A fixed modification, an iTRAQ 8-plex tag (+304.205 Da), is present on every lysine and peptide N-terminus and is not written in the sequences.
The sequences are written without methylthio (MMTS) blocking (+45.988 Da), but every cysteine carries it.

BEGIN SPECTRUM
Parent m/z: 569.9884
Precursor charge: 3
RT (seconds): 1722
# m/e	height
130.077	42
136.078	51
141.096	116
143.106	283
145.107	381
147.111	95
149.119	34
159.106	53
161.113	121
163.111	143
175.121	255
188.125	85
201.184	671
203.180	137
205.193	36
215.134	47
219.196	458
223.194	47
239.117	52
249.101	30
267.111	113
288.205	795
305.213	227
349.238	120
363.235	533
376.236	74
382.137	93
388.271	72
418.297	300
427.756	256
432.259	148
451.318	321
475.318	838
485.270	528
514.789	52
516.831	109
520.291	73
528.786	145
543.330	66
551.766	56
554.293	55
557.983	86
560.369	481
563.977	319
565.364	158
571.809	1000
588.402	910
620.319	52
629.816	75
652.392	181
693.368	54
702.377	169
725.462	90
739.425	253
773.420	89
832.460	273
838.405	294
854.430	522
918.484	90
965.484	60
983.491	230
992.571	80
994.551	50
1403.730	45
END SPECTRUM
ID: LGIHEDSSNK [0.99]
Molecular formula: C59[13C]14H122N20[15N]2O24; Monoisotopic mass: 1706.9413 Da; Precursor error: +1.2 ppm; Share of listed intensity explained: 38%; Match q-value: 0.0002; Measured neutral mass: 1706.943 Da; Residues whose order the peaks leave open: none
Fragment matches: 588.402: b3 | 475.318: b2 | 363.235: b4++ | 485.270: b6++ | 451.318: y1 | 418.297: b1 | 427.756: b5++ | 739.425: y4 | 983.491: y6 | 305.213: intact tag | 652.392: y3 | 565.364: y2 | 528.786: b7++ | 382.137: int(HED) | 725.462: b4 | 965.484: y6-H2O | 620.319: b9-H2O++

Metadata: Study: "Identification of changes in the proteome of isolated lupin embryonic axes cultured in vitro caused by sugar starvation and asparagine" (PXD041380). Organisms in this study: Lupinus albus and Lupinus mutabilis. The study asks how sugar starvation and asparagine feeding change the proteome of lupin embryonic axes, with a focus on lipid breakdown, peroxisomes and autophagy. Embryonic axes of white lupin and Andean lupin were isolated from imbibed seeds and cultured for 96 h in the dark on Heller medium with or without 60 mM sucrose, each with or without 35 mM asparagine. Proteins were compared by multiplexed iTRAQ labelling in three independent experiments. Sample details: material: embryonic axes; time: 96 h in vitro culture; medium: Heller medium. Proteins were digested with trypsin. Instrument of acquisition: Q Exactive.